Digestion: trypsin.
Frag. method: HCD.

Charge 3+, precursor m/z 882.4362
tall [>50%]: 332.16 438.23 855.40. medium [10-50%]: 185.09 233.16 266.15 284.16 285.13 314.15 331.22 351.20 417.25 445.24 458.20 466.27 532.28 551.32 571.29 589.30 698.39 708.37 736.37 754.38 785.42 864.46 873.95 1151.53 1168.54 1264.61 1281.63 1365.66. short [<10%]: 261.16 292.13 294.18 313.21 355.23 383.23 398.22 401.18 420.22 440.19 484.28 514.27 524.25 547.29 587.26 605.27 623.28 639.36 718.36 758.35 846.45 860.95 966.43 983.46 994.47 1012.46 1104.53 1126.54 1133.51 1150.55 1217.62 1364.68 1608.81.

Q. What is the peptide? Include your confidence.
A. FHILGAM(ox)FGNLFIGQQPSFGYER
Chance of being right: 99%

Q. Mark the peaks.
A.
  285.13 b2
  292.13 internal-SFG
  314.15 internal-PSF-H2O
  332.16 internal-PSF
  355.23 internal-ILGA
  398.22 b3
  524.25 y4
  639.36 b6
  758.35 y6
  855.40 y7
  966.43 y8-NH3
  983.46 y8
  1104.53 b10
  1168.54 y10
  1217.62 b11
  1264.61 y11-NH3
  1281.63 y11
  1364.68 b12

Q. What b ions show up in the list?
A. b2, b3, b6, b10, b11 and b12.

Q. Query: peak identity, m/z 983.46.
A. m/z 983.46 = y8; the last 8 residues (QPSFGYER), charge 1+.

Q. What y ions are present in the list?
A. y4, y6, y7, y8, y10 and y11.

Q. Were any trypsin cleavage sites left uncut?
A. Zero.